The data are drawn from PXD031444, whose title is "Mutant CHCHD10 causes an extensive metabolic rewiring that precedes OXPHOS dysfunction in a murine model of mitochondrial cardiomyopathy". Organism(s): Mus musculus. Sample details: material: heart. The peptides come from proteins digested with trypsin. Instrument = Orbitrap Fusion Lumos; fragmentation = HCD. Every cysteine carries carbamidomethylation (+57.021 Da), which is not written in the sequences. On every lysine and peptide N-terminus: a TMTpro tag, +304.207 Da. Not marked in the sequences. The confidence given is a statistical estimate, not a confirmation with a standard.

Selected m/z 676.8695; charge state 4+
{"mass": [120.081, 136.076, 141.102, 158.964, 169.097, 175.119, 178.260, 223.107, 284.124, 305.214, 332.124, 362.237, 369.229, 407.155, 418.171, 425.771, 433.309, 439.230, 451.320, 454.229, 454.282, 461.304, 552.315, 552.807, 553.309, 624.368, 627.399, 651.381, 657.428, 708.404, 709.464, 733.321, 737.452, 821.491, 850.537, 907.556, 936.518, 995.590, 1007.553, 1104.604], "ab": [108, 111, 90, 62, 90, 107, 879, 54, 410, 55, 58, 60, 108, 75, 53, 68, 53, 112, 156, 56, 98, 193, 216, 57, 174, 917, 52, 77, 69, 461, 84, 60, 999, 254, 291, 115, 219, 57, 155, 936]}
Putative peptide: GVYIIGSSGFDSIPADLGVLYTR
Confidence: 99%
PTMs: only the fixed ones
Elemental formula: C118[13C]7H195N27[15N]2O37
Calculated monoisotopic mass: 2703.4444 Da
Bonds covered: 15 of 22
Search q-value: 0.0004
Protein match: Saccharopine dehydrogenase-like oxidoreductase (Sccpdh, Q8R127)
Protein's organism: Mus musculus
Stretches of unproven order: S7-I13, Y21-T22
Labelled peaks: b(4) = 737.452; y(10) = 1104.604; b(3) = 624.368; y(6) = 708.404; PAD internal = 284.124; b(5) = 850.537; y(7) = 821.491; y(8) = 936.518; y(4) = 552.315; b(2) = 461.304; y(9) = 1007.553; b(6) = 907.556; y(3) = 439.230; imm(Y) = 136.076; imm(F) = 120.081; y(1) = 175.119; PA internal = 169.097; PA-CO internal = 141.102; y(5) = 651.381; SGFD internal = 407.155; b(1) = 362.237; y(10)^2+ = 552.807; PADLG internal = 454.229; cleaved tag = 305.214; a(2) = 433.309